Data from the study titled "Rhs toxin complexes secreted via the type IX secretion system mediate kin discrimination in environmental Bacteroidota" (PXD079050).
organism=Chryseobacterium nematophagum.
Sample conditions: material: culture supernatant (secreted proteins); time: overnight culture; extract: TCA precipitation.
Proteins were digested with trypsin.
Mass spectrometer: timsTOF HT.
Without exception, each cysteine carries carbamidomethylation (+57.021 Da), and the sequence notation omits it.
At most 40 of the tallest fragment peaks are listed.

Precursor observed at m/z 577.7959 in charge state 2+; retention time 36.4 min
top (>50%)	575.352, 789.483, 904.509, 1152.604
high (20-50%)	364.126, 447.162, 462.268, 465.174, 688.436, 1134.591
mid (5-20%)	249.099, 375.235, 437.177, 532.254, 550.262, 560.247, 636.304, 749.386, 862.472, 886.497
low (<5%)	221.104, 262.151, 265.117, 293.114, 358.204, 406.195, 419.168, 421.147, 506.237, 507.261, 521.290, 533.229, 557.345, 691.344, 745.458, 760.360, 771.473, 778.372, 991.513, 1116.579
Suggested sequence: YELLEMQTK
Reliability: probable
Lower-ranked matches: none found
Mods: none; Molecular formula: C51H83N11O17S; Theoretical neutral mass: 1153.5689 Da; Precursor mass error: +7.2 ppm; Bond coverage: 5 of 8; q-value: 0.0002; Source protein: Zinc metalloprotease (D1632_04510, A0A3M7LD45); Protein positions: 64-72; Stretches of unproven order: M6-K9
Peak annotations: a2 = 265.117, b2 = 293.114, b3 = 406.195, y4 = 507.261, y5 = 636.304, y6 = 749.386, y7 = 862.472, y8 = 991.513